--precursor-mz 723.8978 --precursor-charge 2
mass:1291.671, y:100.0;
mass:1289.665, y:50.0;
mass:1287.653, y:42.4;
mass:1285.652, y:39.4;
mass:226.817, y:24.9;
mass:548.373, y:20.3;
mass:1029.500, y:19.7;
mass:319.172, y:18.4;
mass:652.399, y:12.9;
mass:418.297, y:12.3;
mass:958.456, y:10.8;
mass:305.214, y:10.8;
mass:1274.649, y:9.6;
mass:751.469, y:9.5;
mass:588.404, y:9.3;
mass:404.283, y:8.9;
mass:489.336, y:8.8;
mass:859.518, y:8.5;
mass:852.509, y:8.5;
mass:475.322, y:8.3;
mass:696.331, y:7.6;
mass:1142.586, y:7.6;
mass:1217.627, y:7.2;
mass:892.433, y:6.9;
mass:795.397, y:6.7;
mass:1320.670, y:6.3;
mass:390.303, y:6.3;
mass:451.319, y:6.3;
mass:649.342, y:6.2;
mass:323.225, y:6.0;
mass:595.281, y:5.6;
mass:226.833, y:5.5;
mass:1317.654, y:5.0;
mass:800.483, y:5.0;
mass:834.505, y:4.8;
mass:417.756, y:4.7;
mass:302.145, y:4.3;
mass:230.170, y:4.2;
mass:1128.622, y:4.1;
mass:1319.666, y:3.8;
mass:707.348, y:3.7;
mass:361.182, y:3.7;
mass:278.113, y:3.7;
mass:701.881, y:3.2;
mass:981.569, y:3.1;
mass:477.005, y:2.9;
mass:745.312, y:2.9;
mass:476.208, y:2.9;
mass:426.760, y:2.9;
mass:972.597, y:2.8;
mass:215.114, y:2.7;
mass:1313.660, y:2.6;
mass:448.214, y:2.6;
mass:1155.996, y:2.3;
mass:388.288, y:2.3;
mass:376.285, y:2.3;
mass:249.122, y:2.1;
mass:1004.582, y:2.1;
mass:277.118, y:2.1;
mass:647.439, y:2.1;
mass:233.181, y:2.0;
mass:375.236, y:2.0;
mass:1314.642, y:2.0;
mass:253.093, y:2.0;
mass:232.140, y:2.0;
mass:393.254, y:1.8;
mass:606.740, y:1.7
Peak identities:
| m/z | ion |
|---|---|
| 232.14 | y2 +GR |
| 319.17 | y3 +S |
| 448.21 | y4 +E |
| 595.28 | y5 +F |
| 696.33 | y6 +T |
| 795.40 | y7 +V |
| 958.46 | y8 +Y |
| 1029.50 | y9 +A |
| 418.30 | b1 +[TMTpro]-L |
| 489.34 | b2 +A |
| 652.40 | b3 +Y |
| 751.47 | b4 +V |
| 852.51 | b5 +T |
| 1128.62 | b7 +FE |
| 215.11 | y2-NH3 |
| 302.15 | y3-NH3 |
| 834.51 | b5-H2O |
| 981.57 | b6-H2O |
| 390.30 | a1 |
| 305.21 | whole tag |
Rank 1: [TMTpro]-LAYVTFESGR
Conf.: very strong, 99%
PTMs: a TMTpro tag on the N-terminus
Calculated mass: 1445.7839 Da
Intensity explained: 26%
Bond coverage: 8 of 9
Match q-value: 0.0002
Order not shown by the fragments: G9-R10

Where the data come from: Proteolysis was carried out with trypsin. Instrument used: Orbitrap Fusion Lumos.